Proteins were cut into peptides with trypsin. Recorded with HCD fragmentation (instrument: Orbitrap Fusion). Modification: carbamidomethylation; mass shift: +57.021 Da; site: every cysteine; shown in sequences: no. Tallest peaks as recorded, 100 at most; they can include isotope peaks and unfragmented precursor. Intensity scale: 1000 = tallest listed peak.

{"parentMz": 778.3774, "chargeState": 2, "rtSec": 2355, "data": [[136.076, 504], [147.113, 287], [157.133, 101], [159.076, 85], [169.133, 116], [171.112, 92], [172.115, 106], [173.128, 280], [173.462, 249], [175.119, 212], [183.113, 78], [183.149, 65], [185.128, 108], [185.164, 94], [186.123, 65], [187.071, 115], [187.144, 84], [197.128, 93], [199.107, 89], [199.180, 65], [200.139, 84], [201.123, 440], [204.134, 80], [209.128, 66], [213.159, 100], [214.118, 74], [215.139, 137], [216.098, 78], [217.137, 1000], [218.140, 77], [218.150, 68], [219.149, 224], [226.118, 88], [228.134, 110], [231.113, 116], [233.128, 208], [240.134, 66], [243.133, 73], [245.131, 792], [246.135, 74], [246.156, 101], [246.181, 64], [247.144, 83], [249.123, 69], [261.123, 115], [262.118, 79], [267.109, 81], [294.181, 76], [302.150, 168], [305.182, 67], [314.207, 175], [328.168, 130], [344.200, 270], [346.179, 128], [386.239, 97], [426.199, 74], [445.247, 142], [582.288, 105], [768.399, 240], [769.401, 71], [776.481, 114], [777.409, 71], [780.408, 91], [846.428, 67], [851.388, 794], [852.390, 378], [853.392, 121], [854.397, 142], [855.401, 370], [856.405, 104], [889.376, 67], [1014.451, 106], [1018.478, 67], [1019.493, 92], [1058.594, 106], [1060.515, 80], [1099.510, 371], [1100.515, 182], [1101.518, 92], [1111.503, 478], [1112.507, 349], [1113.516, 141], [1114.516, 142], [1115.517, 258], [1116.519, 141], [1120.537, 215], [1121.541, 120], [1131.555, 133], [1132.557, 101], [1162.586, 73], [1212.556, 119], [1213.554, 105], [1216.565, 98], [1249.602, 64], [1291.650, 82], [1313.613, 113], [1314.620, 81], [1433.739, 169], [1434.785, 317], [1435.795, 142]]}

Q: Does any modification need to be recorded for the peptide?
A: No, none.

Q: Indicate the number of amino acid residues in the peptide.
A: A total of 14 residues.

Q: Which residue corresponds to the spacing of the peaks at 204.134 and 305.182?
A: The peaks are 101.048 apart, matching threonine (T) with residue mass 101.048.

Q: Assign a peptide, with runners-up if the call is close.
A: MLVTPYPGDNYTGK - 99%

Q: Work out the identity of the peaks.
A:
- 147.113: y1
- 204.134: y2
- 305.182: y3
- 582.288: y5
- 851.388: y8
- 426.199: y8²⁺
- 1014.451: y9
- 1111.503: y10
- 1212.556: y11
- 245.131: b2
- 344.200: b3
- 445.247: b4
- 186.123: y2-H2O
- 217.137: a2
- 314.207: internal LVT
- 136.076: immonium Y
- 218.140: a2+i
- 246.135: b2+i
- 852.390: y8+i
- 853.392: y8+2i
- 1112.507: y10+i
- 1113.516: y10+2i
- 1114.516: y10+3i
- 1213.554: y11+i